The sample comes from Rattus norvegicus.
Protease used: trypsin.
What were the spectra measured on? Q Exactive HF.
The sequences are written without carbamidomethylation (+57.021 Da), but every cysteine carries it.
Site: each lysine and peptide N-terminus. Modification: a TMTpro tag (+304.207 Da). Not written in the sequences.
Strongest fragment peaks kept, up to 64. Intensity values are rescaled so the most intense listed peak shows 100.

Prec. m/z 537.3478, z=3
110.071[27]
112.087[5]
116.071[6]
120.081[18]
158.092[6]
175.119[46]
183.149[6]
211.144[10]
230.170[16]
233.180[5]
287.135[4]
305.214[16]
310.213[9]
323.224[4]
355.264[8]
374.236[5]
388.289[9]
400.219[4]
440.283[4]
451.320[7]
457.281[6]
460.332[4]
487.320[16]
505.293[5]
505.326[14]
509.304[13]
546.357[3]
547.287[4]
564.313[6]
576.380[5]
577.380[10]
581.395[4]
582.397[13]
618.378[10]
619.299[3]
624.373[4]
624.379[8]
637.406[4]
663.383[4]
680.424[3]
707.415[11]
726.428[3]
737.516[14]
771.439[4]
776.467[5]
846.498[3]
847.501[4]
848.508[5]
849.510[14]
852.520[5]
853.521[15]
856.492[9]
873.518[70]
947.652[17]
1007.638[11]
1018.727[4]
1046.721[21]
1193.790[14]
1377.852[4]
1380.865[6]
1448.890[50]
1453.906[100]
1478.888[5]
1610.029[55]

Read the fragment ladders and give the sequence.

Precursor m/z 537.3478 at 3+ works out to 1609.022 Da neutral mass.

y ions in order from the C-terminus, measured from water plus a proton (19.018):
y1 175.119: +156.101 = R
y? 564.313: +389.194 = a gap (residues unknown)
y? 663.383: +99.070 = V
y? 776.467: +113.084 = L/I
y? 873.518: +97.051 = P
Remaining mass between the last y ion and MH+: 736.51 = K(+304.21) with the terminal +304.21

b-ion series, N-terminus onward, starting at 1.007 (a proton):
b1 737.516: +736.509 = K(+304.21) with the terminal +304.21
b3 947.652: +210.136 = possibly L/I + P
b4 1046.721: +99.069 = V
b5 1193.790: +147.069 = F
Difference between MH+ less water and the last b ion: 398.23 = a gap (residues unknown)

From b 1193.790, y 175.119 and the neutral mass: 242.13 = possibly E + L/I

Putting the steps together: KPLVF{242.13}R. This is not a full sequence. L = Leu or Ile.

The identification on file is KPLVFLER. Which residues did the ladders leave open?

- LE: calculated 242.127, observed 242.13
Calculated mass 1609.021 Da; observed 1609.022 Da.

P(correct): 0.99
Marked peaks: y7 = 873.518; p = 1610.029; y1 = 175.119; b4 = 1046.721; imm F = 120.081; b3 = 947.652; cleaved tag = 305.214; b5 = 1193.790; b1 = 737.516; int(PLV) = 310.213; y7-NH3 = 856.492; y4 = 564.313; y1-NH3 = 158.092; int(PLVF) = 457.281; imm R-NH3 = 112.087; y6 = 776.467; a4 = 1018.727; y2-NH3 = 287.135; y5 = 663.383; y4-NH3 = 547.287; y3-NH3 = 400.219